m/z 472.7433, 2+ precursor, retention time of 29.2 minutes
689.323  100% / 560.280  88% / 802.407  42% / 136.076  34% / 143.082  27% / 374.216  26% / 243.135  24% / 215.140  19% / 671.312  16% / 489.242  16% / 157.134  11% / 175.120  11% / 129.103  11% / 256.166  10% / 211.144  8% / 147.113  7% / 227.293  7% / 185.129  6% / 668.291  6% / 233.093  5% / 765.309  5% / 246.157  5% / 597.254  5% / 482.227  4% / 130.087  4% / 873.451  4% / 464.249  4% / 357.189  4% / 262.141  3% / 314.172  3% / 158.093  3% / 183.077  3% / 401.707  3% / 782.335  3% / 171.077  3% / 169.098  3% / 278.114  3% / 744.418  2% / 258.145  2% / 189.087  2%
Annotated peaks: 175.120 = y1, 246.157 = y2, 374.216 = y3, 489.242 = y4, 560.280 = y5, 689.323 = y6, 802.407 = y7, 401.707 = y7++, 873.451 = y8, 143.082 = b2, 256.166 = b3, 158.093 = y1-NH3, 357.189 = y3-NH3, 671.312 = y6-H2O, 157.134 = AL-CO internal, 185.129 = AL internal, 215.140 = LE-CO internal, 243.135 = LE internal, 314.172 = ALE internal
Call: AALEADQAR - 99%
Elemental formula: C38H65N13O15
Precursor error: -0.3 ppm
Share of listed intensity explained: 77%
Cleavages seen: 8 of 8
Precursor neutral mass: 943.472 Da
Residues whose order the peaks leave open: none

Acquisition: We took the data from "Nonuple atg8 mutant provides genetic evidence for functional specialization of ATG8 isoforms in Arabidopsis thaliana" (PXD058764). Species sampled: Arabidopsis thaliana. Enzymatic digestion was performed using trypsin. Acquisition: HCD on Orbitrap Exploris 480.